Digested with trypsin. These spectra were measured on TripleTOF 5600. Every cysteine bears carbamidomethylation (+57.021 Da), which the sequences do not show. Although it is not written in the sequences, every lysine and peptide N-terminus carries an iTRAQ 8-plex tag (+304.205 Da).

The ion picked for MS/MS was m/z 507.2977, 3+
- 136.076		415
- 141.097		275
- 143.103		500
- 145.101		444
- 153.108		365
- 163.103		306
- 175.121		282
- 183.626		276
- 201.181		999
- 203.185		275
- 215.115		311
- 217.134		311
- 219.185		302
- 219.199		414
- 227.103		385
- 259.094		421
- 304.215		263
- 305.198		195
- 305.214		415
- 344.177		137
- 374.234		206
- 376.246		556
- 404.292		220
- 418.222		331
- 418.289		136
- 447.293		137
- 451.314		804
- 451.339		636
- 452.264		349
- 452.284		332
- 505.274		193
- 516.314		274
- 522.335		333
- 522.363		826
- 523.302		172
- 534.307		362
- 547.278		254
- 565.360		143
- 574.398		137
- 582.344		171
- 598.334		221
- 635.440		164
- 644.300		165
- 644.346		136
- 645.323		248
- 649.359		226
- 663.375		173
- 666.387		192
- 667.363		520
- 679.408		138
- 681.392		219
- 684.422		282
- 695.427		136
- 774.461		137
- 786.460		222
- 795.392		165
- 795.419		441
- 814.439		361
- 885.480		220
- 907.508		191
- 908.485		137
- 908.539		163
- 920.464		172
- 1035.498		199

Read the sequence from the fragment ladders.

From precursor m/z 507.2977 and charge 3+, the neutral mass comes to 1518.871 Da.

Start at 19.018 (water plus a proton) and follow the y series from the C-terminus:
y1 451.314: +432.296 = K(+304.21)
y2 522.363: +71.049 = A
y3 635.440: +113.077 = L/I
MH+ minus the last y ion: 884.44 = a gap that this step does not resolve

b series read N-terminus first; origin at a proton (1.007):
b1 452.284: +451.277 = F with the terminal +304.21
b2 523.302: +71.018 = A
b4 667.363: +144.061 = a gap that could be G + S
b5 814.439: +147.076 = F
b6 885.480: +71.041 = A
Subtract the last b ion from the whole peptide (MH+, less water): 616.39 = a gap that this step does not resolve

Sequence with mass gaps: FA{144.061}FALAK. Any L could be I.

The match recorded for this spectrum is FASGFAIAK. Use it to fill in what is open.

144.061 = SG (calculated 144.053)
Total: 1518.902 Da calculated, 1518.871 Da from the precursor.

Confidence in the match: high, 99%
Ion assignments:
m/z 305.214: intact tag
m/z 451.314: y1
m/z 452.284: b1
m/z 522.363: y2
m/z 523.302: b2
m/z 582.344: a3
m/z 635.440: y3
m/z 649.359: b4-H2O
m/z 667.363: b4
m/z 814.439: b5
m/z 885.480: b6